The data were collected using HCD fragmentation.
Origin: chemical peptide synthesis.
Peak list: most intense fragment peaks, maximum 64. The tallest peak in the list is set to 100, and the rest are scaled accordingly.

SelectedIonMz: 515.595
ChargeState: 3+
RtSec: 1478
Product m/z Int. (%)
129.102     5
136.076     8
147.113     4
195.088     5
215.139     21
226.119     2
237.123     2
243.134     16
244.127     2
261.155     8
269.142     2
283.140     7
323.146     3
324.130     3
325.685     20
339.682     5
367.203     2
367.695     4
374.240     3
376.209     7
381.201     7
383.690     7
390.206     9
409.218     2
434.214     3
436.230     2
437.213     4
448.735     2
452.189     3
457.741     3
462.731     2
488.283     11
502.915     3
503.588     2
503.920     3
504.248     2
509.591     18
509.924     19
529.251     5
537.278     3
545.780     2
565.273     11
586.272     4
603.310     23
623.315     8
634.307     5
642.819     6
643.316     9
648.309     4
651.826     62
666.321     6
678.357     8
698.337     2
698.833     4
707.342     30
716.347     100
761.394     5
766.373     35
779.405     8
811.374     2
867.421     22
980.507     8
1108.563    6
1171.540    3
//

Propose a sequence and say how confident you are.
IEGHQLTYDNINK
Posterior probability: 0.99

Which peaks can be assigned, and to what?
m/z 129.102: y1-H2O+
m/z 136.076: Imm-Y
m/z 147.113: y1+
m/z 195.088: int GH
m/z 215.139: a2+
m/z 243.134: b2+
m/z 244.127: y2-NH3+
m/z 261.155: y2+
m/z 283.140: b5++
m/z 323.146: int GHQ
m/z 324.130: int EGH
m/z 339.682: b6++
m/z 374.240: y3+
m/z 381.201: b7-H2O++
m/z 383.690: y6++
m/z 390.206: b7++
m/z 409.218: a4+
m/z 434.214: y7++
m/z 436.230: int GHQL
m/z 437.213: b4+
m/z 452.189: int EGHQ
m/z 462.731: b8-H2O++
m/z 488.283: y4+
m/z 509.591: precursor-H2O+++
m/z 509.924: precursor-NH3+++
m/z 529.251: b9++
m/z 537.278: a5+
m/z 545.780: y9-H2O++
m/z 565.273: b5+
m/z 586.272: b10++
m/z 603.310: y5+
m/z 623.315: y10++
m/z 634.307: b11-NH3++
m/z 642.819: b11++
m/z 643.316: y11-NH3++
m/z 651.826: y11++
m/z 678.357: b6+
m/z 707.342: y12-H2O++
m/z 716.347: y12++
m/z 761.394: b7-H2O+
m/z 766.373: y6+
m/z 779.405: b7+
m/z 867.421: y7+
m/z 980.507: y8+
m/z 1108.563: y9+
m/z 1171.540: b10+

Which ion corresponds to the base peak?
The ion at m/z 716.347 is y12++, corresponding to the last 12 residues (EGHQLTYDNINK), charge 2+.

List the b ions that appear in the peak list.
b2, b4, b5, b6, b7, b9, b10 and b11.